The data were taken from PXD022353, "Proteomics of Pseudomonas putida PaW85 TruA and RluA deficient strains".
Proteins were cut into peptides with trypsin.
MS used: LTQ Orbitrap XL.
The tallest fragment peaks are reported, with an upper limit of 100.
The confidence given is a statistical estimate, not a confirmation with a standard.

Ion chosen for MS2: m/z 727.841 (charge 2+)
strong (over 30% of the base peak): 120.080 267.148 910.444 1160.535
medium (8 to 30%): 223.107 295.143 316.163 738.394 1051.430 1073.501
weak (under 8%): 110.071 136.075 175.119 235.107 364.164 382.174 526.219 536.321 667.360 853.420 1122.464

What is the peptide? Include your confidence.
FFSYGDAMFITR
Match probability: 99%

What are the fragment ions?
120.080 -> Imm-F; 136.075 -> Imm-Y; 175.119 -> y1; 235.107 -> internal-FS; 267.148 -> a2; 295.143 -> b2; 364.164 -> b3-H2O; 382.174 -> b3; 536.321 -> y4; 667.360 -> y5; 738.394 -> y6; 853.420 -> y7; 910.444 -> y8; 1073.501 -> y9; 1160.535 -> y10

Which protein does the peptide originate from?
S-adenosylmethionine:tRNA ribosyltransferase-isomerase (queA, Q88PL8), residues 327 to 338.

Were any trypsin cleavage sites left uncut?
There are none.